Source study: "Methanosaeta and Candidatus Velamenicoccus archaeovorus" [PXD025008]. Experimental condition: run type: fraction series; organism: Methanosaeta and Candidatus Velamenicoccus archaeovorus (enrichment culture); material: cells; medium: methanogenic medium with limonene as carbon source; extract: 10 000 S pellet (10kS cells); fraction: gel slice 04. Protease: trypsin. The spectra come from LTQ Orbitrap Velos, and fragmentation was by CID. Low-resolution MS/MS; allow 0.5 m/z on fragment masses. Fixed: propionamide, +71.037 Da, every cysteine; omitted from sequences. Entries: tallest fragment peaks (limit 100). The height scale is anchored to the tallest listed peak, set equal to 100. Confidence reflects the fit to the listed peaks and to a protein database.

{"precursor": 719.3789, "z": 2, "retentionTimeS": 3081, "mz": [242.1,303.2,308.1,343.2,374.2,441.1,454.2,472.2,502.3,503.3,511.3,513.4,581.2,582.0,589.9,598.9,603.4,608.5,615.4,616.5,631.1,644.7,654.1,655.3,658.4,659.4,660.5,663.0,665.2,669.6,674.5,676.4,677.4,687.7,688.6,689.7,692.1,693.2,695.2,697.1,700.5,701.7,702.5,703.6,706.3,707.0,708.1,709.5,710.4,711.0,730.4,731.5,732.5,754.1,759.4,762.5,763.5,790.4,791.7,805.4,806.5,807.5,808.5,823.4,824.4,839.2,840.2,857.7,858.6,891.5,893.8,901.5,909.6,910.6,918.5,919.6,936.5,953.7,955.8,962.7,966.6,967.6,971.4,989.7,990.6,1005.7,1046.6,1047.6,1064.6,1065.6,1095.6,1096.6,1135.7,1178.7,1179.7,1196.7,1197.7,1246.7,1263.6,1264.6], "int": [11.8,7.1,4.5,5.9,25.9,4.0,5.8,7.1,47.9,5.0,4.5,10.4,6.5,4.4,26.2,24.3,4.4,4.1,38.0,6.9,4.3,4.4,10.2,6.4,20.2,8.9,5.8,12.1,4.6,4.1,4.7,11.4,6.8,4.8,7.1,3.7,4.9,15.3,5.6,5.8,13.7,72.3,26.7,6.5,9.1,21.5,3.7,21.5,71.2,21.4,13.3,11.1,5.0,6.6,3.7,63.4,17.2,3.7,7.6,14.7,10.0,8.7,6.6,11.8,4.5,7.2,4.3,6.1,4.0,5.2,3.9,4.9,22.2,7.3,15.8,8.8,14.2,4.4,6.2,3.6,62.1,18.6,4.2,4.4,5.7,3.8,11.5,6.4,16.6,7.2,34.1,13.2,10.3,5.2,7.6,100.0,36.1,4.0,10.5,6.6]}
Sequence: LQTEGFFLQAQR
ID confidence: secure
Molecular formula: C65H100N18O19
Precursor mass error: +1.4 ppm
Intensity explained: 61%
Neutral mass: 1436.743 Da
Order not fixed by the main ion series: none
Ions assigned: 1196.7 = y10+; 710.4 = parent-H2O++; 762.5 = y6+; 966.6 = y8+; 502.3 = y4+; 615.4 = y5+; 1197.7 = y10+ isotope; 1095.6 = y9+; 374.2 = y3+; 598.9 = y10++; 909.6 = y7+; 658.4 = b6-H2O+; 967.6 = y8+ isotope; 763.5 = y6+ isotope; 1064.6 = b9+; 918.5 = b8-H2O+; 805.4 = b7-H2O+; 936.5 = b8+; 1096.6 = y9+ isotope; 663.0 = y11++; 823.4 = b7+; 242.1 = b2+; 1046.6 = b9-H2O+; 676.4 = b6+; 1263.6 = b11+; 1135.7 = b10+; 659.4 = b6-H2O+ isotope; 1179.7 = y10-NH3+; 910.6 = y7+ isotope; 1065.6 = b9+ isotope; 303.2 = y2+; 472.2 = b4+; 616.5 = y5+ isotope; 1264.6 = b11+ isotope; 343.2 = b3+; 454.2 = b4-H2O+; 1178.7 = y10-H2O+; 503.3 = y4+ isotope; 824.4 = b7+ isotope; 511.3 = b5-H2O+; 1246.7 = b11-NH3+